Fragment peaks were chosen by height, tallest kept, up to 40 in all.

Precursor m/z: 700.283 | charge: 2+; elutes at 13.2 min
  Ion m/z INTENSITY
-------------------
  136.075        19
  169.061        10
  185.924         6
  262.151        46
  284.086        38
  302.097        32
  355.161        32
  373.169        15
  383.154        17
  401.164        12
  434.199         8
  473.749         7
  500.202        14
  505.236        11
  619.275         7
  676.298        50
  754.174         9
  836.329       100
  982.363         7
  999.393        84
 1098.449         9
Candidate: EGDVYC[Carbamidomethyl]GNAGDSR (confident)
Monoisotopic mass: 1398.5470 Da; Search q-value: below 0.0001; Source protein: Probable protein phosphatase 2C T23F11.1 (ppm-2, P49596); Organism: Caenorhabditis elegans; Observed mass: 1398.551 Da; Stretches of unproven order: E1-D3, G10-D11, S12-R13
Peak labels: 136.075 (imm. Y), 169.061 (b2-H2O), 262.151 (y2), 284.086 (b3-H2O), 302.097 (b3), 373.169 (a4), 383.154 (b4-H2O), 401.164 (b4), 434.199 (y4), 500.202 (y9^2+), 505.236 (y5), 619.275 (y6), 676.298 (y7), 836.329 (y8), 982.363 (y9-NH3), 999.393 (y9), 1098.449 (y10)

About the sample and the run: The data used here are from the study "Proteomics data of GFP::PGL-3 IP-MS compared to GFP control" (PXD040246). Species sampled: Caenorhabditis elegans. Proteolytic enzyme: trypsin. Acquisition details: instrument Orbitrap Exploris 480, fragmentation HCD.